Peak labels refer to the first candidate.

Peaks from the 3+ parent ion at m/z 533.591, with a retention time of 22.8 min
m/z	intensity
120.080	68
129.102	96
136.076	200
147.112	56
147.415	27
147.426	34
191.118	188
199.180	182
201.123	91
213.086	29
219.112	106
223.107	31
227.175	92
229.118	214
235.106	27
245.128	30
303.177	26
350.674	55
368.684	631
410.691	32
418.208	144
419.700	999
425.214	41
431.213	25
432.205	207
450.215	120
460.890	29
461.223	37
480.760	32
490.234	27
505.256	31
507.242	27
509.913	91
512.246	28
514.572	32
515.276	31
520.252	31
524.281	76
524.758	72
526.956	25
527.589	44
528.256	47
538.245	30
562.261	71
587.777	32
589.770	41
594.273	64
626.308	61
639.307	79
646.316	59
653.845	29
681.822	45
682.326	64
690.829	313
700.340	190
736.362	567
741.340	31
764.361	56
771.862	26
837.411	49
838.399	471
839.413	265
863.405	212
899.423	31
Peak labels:
425.21	y3
524.28	y4
639.31	y5
736.36	y6
368.68	y6^2
899.42	y7
450.22	y7^2
562.26	y9^2
626.31	y10^2
690.83	y11^2
460.89	y11^3
764.36	y12^2
509.91	y12^3
219.11	b2
700.34	b6
350.67	b6^2
863.41	b7
432.21	b7^2
538.25	b9^2
587.78	b10^2
681.82	y11-H2O^2
682.33	b6-H2O
191.12	a2
527.59	prec-H2O^3
213.09	int. PD
120.08	Imm-F
136.08	Imm-Y
461.22	y11^3 M+1
Potential peptides:
  AFEKSHYPDVYSR	99%
Mods: none
Chemical formula: C73H103N19O22
Intensity explained: 51%
Cleavages seen: 9 of 12

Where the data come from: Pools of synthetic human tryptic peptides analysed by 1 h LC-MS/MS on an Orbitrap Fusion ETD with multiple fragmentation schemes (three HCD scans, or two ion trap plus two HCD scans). Ions fragmented via HCD. The peptides are synthetic standards.